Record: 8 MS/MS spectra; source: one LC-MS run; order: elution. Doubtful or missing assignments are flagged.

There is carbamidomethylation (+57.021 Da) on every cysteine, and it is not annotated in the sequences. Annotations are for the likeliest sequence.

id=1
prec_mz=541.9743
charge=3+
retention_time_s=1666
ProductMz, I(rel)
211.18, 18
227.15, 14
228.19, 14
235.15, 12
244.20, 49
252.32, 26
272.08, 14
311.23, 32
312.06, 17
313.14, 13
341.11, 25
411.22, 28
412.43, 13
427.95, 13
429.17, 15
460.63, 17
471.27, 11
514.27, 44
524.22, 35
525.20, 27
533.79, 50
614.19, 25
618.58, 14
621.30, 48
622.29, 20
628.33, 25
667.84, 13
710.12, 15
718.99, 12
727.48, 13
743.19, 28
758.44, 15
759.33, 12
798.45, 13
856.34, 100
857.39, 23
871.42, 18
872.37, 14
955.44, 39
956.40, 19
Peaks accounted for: 312.06 [y2]; 411.22 [y3]; 524.22 [y4]; 621.30 [y5]; 311.23 [y5^2+]; 758.44 [y6]; 871.42 [y7]; 618.58 [y10^2+]; 667.84 [y11^2+]; 272.08 [b3-18]; 622.29 [y5 iso1]
Match: TSTVNHILHPLVHR
Confidence: 99%
PTMs: none; Mass error: +0.3 ppm; Explained intensity: 26%; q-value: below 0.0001; Observed mass: 1622.901 Da

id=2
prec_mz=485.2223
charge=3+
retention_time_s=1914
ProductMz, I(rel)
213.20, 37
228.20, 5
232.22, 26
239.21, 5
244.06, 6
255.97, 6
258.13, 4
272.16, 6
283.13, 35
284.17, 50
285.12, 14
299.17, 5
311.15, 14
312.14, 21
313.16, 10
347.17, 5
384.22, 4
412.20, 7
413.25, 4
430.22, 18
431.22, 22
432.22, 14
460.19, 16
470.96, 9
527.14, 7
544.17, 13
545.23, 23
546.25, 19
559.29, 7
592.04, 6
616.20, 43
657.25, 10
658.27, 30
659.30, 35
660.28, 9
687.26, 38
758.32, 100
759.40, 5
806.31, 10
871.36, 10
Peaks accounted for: 412.20 [y3]; 527.14 [y4]; 470.96 [y7^2+]; 592.04 [y9^2+]; 272.16 [b2]; 258.13 [y2-17]; 244.06 [a2]
Match: [-17.0265]-QCLEHYLDHQK
Confidence: 90%
PTMs: cyclisation to pyroglutamate on the N-terminus; Mass error: -0.4 ppm; Explained intensity: 6%; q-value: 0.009; Observed mass: 1452.645 Da

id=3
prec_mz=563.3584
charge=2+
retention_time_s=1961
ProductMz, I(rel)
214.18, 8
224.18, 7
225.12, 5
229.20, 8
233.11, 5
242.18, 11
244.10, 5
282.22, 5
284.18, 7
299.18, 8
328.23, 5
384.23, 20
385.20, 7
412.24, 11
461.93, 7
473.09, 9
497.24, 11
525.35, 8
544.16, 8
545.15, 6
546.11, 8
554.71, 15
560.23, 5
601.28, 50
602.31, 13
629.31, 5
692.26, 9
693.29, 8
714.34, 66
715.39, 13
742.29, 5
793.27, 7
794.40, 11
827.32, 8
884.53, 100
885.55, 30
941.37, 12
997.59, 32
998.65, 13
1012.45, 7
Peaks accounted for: 473.09 [y5]; 544.16 [y6]; 601.28 [y7]; 714.34 [y8]; 827.32 [y9]; 884.53 [y10]; 997.59 [y11]; 242.18 [b2]; 299.18 [b3]; 412.24 [b4]; 525.35 [b5]; 229.20 [y2-17]; 224.18 [b2-18]; 282.22 [b3-17]; 214.18 [a2]; 384.23 [a4]; 497.24 [a5]; 602.31 [y7 iso1]; 715.39 [y8 iso1]; 885.55 [y10 iso1]; 998.65 [y11 iso1]
Match: KIGIIGAGGIAR
Confidence: 99%
PTMs: none; Mass error: -0.6 ppm; Explained intensity: 76%; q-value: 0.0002; Observed mass: 1124.702 Da

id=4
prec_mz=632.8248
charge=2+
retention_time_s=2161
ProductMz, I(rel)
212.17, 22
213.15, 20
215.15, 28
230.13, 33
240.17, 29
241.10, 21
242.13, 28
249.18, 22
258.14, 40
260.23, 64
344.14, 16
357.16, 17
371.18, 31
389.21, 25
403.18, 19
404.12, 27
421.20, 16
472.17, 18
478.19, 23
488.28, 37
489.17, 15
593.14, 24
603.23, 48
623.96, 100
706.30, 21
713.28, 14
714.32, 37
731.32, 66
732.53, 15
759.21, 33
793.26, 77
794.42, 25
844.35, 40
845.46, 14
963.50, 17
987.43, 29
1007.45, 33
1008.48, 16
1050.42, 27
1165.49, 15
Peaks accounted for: 260.23 [y2]; 389.21 [y3]; 488.28 [y4]; 603.23 [y5]; 731.32 [y6]; 844.35 [y7]; 1007.45 [y8]; 258.14 [b2]; 421.20 [b3]; 242.13 [y2-18]; 371.18 [y3-18]; 713.28 [y6-18]; 714.32 [y6-17]; 357.16 [y6-18^2+]; 240.17 [b2-18]; 403.18 [b3-18]; 404.12 [b3-17]; 759.21 [b6-18]; 987.43 [b8-18]; 230.13 [a2]; 623.96 [parent-18^2+]; 489.17 [y4 iso1]; 845.46 [y7 iso1]; 1008.48 [y8 iso1]
Match: QEYLQDVELK
Confidence: 99%
PTMs: none; Mass error: +0.3 ppm; Explained intensity: 67%; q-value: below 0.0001; Observed mass: 1263.635 Da

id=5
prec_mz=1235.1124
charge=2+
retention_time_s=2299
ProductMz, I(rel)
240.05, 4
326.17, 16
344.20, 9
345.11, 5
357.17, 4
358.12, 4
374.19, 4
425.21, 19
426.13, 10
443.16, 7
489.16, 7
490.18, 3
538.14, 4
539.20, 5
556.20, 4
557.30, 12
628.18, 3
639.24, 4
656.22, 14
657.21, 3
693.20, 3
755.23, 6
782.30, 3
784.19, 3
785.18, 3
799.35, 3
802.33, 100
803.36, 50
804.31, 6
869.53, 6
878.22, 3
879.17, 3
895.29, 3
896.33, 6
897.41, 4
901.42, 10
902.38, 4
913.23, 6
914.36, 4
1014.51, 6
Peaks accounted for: 374.19 [y3]; 489.16 [y4]; 802.33 [y7]; 901.42 [y8]; 1014.51 [y9]; 344.20 [b4]; 443.16 [b5]; 556.20 [b6]; 799.35 [b8]; 357.17 [y3-17]; 326.17 [b4-18]; 425.21 [b5-18]; 538.14 [b6-18]; 539.20 [b6-17]; 782.30 [b8-17]; 895.29 [b9-18]; 896.33 [b9-17]; 803.36 [y7 iso1]; 897.41 [b9-17 iso1]; 902.38 [y8 iso1]
Match: NAGTVIDQNPSAGTELVPSEDQVK
Confidence: 90%
PTMs: none; Mass error: +2.9 ppm; Explained intensity: 72%; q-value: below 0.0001; Observed mass: 2468.210 Da

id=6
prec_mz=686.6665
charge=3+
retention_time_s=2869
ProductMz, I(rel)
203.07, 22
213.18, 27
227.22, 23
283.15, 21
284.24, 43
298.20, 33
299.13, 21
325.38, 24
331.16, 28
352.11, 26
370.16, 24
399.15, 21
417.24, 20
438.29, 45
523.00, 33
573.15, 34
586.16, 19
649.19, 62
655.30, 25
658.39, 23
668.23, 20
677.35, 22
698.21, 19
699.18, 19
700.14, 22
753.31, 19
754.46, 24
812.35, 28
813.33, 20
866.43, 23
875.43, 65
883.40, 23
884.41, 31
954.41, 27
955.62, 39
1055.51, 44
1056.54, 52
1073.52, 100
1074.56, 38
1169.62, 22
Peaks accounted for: 227.22 [y3^2+]; 649.19 [y5]; 325.38 [y5^2+]; 875.43 [y7]; 438.29 [y7^2+]; 1073.52 [y9]; 331.16 [b3]; 1169.62 [y10-17]; 370.16 [b4-18]; 1074.56 [y9 iso1]
Match: AQMGDPNASIPTPEPVFMR
Confidence: 90%
PTMs: none; Mass error: +3.2 ppm; Explained intensity: 35%; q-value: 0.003; Observed mass: 2056.978 Da

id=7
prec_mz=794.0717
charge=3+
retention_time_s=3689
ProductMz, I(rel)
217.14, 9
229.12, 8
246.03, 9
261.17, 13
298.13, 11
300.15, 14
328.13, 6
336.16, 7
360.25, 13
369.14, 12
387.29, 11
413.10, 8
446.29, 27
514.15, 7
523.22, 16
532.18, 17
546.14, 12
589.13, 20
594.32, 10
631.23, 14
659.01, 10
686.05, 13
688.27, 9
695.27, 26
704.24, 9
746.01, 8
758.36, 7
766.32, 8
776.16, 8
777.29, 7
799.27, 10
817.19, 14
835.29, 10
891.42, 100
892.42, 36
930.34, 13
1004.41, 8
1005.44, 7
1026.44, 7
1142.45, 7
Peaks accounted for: 261.17 [y2]; 360.25 [y3]; 523.22 [y4]; 594.32 [y5]; 695.27 [y6]; 891.42 [y8]; 446.29 [y8^2+]; 1004.41 [y9]; 387.29 [b4]; 589.13 [b6]; 704.24 [b7]; 817.19 [b8]; 930.34 [b9]; 369.14 [b4-18]; 799.27 [b8-18]; 1142.45 [b11-18]; 892.42 [y8 iso1]
Match: SAIDMADLITESEIPVTAYVNK
Confidence: 99%
PTMs: none; Mass error: +2.2 ppm; Explained intensity: 62%; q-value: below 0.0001; Observed mass: 2379.193 Da

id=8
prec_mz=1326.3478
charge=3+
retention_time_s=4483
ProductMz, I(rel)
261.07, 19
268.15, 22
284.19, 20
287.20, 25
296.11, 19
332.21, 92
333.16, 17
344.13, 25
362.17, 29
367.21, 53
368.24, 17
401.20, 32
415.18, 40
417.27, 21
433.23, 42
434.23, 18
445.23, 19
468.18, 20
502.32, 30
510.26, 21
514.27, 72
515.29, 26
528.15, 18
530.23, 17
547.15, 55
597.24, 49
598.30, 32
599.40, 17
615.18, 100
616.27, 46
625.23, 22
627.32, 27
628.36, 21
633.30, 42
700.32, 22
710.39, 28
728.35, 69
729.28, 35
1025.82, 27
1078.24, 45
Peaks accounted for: 362.17 [y3]; 433.23 [y4]; 547.15 [y5]; 1078.24 [y29^3+]; 332.21 [b3]; 445.23 [b4]; 633.30 [b6]; 344.13 [y3-18]; 530.23 [y5-17]; 417.27 [a4]
Match: IAFLTSIPGILEDANLSDAYIEESFLEHELVNANTK
Confidence: 60%
Observed mass: 3976.022 Da

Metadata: The sample is from Bacillus subtilis subsp. subtilis NCIB 3610 = ATCC 6051 = DSM 10. The sample: strain: NCIB 3610; material: pellicle biofilm cells; time: 28 h. Proteins were proteolysed with trypsin. Fragmentation | HCD. MS2 resolution: low (0.5 m/z tolerance).